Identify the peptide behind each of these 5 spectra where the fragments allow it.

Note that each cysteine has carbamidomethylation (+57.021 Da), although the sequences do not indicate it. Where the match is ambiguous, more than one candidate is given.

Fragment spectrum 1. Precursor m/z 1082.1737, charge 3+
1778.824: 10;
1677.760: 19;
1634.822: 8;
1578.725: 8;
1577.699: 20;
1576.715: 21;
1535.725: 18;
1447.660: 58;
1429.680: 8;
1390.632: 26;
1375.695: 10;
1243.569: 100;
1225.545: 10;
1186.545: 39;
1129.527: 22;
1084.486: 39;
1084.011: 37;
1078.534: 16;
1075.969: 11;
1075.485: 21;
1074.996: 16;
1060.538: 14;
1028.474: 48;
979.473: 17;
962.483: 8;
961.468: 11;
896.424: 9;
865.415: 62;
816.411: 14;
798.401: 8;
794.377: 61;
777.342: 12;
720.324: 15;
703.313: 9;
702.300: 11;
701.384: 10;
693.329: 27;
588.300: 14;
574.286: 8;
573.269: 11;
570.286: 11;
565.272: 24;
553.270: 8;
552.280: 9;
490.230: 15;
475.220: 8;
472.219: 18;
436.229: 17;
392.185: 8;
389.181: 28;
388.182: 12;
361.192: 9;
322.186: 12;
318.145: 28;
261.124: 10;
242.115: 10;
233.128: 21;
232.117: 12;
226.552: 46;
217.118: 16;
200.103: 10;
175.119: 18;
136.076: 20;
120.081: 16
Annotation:
Imm-F: 120.081
Imm-Y: 136.076
y1: 175.119
int AQ: 200.103
int PY-28: 233.128
b3-18: 242.115
int PY: 261.124
int PYG: 318.145
y2: 322.186
b4: 388.182
y6-17^2: 389.181
y3: 436.229
b5: 475.220
int PYGAT: 490.230
y4: 565.272
b6-18: 570.286
b6: 588.300
y5: 693.329
b7: 701.384
y6-17: 777.342
y6: 794.377
b8-18: 798.401
b8: 816.411
y7: 865.415
b9-18: 961.468
b9: 979.473
y8: 1028.474
b10-18: 1060.538
y20-18^2: 1074.996
y20-17^2: 1075.485
b10: 1078.534
y9: 1129.527
y10: 1186.545
y11-18: 1225.545
y11: 1243.569
y12: 1390.632
y13: 1447.660
y14: 1576.715
y15: 1677.760
y16: 1778.824
Matches:
#1 STAQSLLDYVPYGATTEGFGGTYATQENFR (0.99)
Mods: none; Matched intensity: 72%; Bond coverage: 23 of 29; Source protein: D-Lysine 5,6-aminomutase alpha subunit (Ferpe_0545, H9UAZ0)

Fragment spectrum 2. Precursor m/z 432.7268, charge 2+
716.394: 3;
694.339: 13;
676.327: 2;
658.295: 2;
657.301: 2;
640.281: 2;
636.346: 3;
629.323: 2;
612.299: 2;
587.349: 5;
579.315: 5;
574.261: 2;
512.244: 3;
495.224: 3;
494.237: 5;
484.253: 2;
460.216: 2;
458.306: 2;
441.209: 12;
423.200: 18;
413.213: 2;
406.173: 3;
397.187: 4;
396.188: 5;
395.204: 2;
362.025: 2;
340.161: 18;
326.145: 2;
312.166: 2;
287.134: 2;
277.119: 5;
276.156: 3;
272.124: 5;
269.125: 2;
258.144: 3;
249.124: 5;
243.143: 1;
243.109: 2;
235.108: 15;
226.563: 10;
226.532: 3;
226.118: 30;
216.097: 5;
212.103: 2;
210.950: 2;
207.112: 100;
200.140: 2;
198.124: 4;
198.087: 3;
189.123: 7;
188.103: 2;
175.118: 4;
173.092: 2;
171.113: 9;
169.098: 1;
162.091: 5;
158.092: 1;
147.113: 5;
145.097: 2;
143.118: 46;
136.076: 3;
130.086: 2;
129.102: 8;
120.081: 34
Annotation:
Imm-F: 120.081
y1-18: 129.102
y1-17: 130.086
a2: 143.118
y1: 147.113
b2: 171.113
a3: 258.144
int DGV: 272.124
y2: 276.156
y5: 579.315
y6-18: 676.327
y6: 694.339
Matches:
#1 GLDGVFEK (0.90)
Mods: none; Matched intensity: 29%; Bond coverage: 4 of 7; Source protein: D-Lysine 5,6-aminomutase alpha subunit (Ferpe_0545, H9UAZ0)

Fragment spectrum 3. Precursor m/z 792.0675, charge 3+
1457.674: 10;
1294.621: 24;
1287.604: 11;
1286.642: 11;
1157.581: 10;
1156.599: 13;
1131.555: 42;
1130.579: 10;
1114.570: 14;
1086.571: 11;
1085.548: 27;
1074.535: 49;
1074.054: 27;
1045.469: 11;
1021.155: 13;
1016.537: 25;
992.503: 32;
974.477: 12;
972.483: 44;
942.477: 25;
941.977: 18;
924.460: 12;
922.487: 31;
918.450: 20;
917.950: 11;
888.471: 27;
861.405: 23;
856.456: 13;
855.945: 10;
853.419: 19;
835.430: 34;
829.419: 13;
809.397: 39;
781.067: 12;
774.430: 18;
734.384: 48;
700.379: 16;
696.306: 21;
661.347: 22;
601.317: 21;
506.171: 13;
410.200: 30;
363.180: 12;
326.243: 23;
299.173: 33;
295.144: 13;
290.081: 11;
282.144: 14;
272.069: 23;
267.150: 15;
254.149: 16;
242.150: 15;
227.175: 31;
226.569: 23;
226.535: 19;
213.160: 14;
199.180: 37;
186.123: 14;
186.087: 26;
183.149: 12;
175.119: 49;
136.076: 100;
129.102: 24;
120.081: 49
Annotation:
Imm-F: 120.081
y1: 175.119
b2: 186.087
b3-17: 282.144
b3: 299.173
b4-17: 410.200
y6: 734.384
y7: 835.430
y15^2: 861.405
y16^2: 917.950
y16^2 isotope: 918.450
y8: 972.483
y17^2: 974.477
y20-18^2: 1114.570
y10: 1156.599
Matches:
#1 QGIQLLGM[Oxidation]MTEAIHTPFLSDR (0.50)
#2 QGIQLLGMM[Oxidation]TEAIHTPFLSDR (0.50)
Source protein: D-Lysine 5,6-aminomutase alpha subunit (Ferpe_0545, H9UAZ0)

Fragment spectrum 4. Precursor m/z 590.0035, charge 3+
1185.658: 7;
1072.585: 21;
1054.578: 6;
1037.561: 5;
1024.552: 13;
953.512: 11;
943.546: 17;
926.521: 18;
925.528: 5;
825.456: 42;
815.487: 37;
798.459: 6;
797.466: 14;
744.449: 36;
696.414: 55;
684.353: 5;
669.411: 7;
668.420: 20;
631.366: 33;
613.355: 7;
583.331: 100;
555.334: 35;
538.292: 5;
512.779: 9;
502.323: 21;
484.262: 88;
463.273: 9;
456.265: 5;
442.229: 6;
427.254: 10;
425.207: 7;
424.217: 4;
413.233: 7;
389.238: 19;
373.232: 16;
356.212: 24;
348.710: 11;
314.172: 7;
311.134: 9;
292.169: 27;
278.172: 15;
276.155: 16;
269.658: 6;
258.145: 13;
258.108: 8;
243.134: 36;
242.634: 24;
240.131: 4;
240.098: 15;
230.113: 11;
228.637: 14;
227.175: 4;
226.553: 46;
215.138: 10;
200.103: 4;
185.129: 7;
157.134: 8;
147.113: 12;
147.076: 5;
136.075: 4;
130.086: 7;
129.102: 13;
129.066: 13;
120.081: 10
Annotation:
y1-18: 129.102
y1-17: 130.086
y1: 147.113
int AI-28: 157.134
int AI: 185.129
int AQ: 200.103
int LE-28: 215.138
int LL: 227.175
int EQ-28: 230.113
int EQ-18: 240.098
b4^2: 242.634
int LE: 243.134
int EQ: 258.108
y2-18: 258.145
y2: 276.155
b5^2: 292.169
int AIE: 314.172
b6^2: 348.710
y3: 389.238
b7^2: 413.233
int AIEL: 427.254
int LEQA: 442.229
a4: 456.265
y8-18^2: 463.273
b4: 484.262
y4: 502.323
b9^2: 512.779
a5: 555.334
b5: 583.331
y5-18: 613.355
y5: 631.366
a6: 668.420
b6: 696.414
y6: 744.449
a7: 797.466
y7-17: 798.459
y7: 815.487
b7: 825.456
y8-18: 925.528
y8-17: 926.521
y8: 943.546
b8: 953.512
b9: 1024.552
y9-18: 1054.578
y9: 1072.585
Matches:
#1 RAQQVLEQAIELLEK (0.99)
Mods: none; Matched intensity: 81%; Bond coverage: 11 of 14; Source protein: D-Lysine 5,6-aminomutase alpha subunit (Ferpe_0545, H9UAZ0)

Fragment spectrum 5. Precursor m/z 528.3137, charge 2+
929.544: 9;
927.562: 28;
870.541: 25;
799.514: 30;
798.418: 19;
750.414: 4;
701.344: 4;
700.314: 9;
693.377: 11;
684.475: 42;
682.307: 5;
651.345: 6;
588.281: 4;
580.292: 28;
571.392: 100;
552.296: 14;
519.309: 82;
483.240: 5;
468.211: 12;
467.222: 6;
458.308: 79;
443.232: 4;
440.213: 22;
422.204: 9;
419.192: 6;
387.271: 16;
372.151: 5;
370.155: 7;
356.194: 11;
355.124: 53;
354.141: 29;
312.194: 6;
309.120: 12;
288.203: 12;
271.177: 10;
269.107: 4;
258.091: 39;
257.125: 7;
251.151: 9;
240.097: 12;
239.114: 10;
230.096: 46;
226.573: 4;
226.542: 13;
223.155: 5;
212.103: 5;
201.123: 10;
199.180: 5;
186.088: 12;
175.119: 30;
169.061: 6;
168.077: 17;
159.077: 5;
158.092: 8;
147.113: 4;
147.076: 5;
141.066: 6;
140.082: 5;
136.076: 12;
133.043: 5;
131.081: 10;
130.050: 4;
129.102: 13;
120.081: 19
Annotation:
a2: 158.092
b2-18: 168.077
b2-17: 169.061
y1: 175.119
b2: 186.088
b3-18: 239.114
b3-17: 240.097
b3: 257.125
y2-17: 271.177
y2: 288.203
b4-18: 354.141
b4-17: 355.124
b4: 372.151
y3: 387.271
y4: 458.308
b5-18: 467.222
b5-17: 468.211
parent-18^2: 519.309
y5: 571.392
b7-18: 651.345
y6: 684.475
b8-18: 750.414
y8: 870.541
y9: 927.562
Matches:
#1 QGADIIAVIR (0.99)
Mods: none; Matched intensity: 58%; Bond coverage: 9 of 9; Source protein: D-Lysine 5,6-aminomutase alpha subunit (Ferpe_0545, H9UAZ0)

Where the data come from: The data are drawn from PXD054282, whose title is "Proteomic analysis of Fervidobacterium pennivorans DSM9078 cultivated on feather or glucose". Sampled organism(s): Fervidobacterium pennivorans DSM 9078. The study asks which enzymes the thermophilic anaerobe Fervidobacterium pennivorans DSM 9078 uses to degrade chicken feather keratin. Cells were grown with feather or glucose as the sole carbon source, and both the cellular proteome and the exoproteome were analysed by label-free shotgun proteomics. The protease used was trypsin. Acquisition was done on Orbitrap Exploris 480.